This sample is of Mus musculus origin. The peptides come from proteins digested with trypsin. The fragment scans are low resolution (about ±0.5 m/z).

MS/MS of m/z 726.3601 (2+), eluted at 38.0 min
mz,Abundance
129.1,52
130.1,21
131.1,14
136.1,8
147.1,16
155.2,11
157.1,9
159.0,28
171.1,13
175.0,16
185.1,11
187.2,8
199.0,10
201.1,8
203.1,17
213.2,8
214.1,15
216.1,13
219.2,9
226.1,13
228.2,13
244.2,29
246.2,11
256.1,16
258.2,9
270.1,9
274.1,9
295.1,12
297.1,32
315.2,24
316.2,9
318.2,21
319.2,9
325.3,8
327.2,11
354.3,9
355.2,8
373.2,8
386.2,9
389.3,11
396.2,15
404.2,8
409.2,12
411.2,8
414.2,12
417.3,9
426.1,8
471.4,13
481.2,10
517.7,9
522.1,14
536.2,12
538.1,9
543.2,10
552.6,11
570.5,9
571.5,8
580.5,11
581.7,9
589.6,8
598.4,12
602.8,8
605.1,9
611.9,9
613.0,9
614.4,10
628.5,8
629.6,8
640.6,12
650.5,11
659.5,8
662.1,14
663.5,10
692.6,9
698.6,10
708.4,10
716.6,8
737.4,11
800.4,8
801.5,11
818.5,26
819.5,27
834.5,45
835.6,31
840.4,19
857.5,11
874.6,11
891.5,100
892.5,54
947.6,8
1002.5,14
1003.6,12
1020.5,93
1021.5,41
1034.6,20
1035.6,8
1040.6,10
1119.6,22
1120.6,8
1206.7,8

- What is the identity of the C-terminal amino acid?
  R = arginine.

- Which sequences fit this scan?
  1. SASSVEGPSGALYAR (99%)

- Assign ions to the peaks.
  136.1 immonium Y, 157.1 y1-H2O, 159.0 b2, 175.0 y1, 228.2 y2-H2O or b3-H2O, 246.2 y2 or b3, 315.2 b4-H2O, 404.2 a5, 409.2 y3, 414.2 b5-H2O, 522.1 y4, 543.2 b6-H2O, 650.5 y6, 737.4 y7, 834.5 y8, 835.6 y8 isotope, 891.5 y9, 892.5 y9 isotope, 1002.5 y10-H2O, 1020.5 y10, 1021.5 y10 isotope, 1119.6 y11, 1120.6 y11 isotope, 1206.7 y12 or b13

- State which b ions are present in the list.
  b2.

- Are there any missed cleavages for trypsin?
  There are none.

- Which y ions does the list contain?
  y1, y3, y4, y6, y7, y8, y9, y10 and y11.